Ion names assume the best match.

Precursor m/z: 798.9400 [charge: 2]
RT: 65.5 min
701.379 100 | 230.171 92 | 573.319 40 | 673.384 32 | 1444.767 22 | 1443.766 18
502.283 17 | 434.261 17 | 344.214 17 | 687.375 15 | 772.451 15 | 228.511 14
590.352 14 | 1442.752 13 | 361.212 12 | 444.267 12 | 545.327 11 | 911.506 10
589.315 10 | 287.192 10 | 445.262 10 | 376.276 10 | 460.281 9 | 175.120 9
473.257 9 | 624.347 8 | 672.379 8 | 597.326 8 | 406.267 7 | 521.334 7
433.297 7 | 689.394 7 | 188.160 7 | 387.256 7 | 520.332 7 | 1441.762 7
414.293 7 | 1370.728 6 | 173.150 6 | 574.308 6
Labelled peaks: {"y(1)": 376.276, "y(2)": 433.297, "y(3)": 520.332, "b(1)": 287.192, "b(2)": 344.214, "b(4)": 502.283, "b(5)": 589.315, "a(3)": 387.256, "tag ion": 230.171}
ID: [+229.1629]-GGASSVGGGAFSGK[+229.1629]
Reliability: 90%
Alternative assignments: none
Calculated monoisotopic mass: 1595.8673 Da
Precursor mass error: -1.2 ppm
Explained intensity: 28%
Bond coverage: 7 of 13
Neutral mass: 1595.865 Da
Residues whose order the peaks leave open: A3-S4, V6-F11

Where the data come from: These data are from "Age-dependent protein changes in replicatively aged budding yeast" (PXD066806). Taxon: Saccharomyces cerevisiae. Conditions of this sample: strain: BY4743 (diploid); material: isolated nuclei. Digested with trypsin. The mass spectrometer was Q Exactive.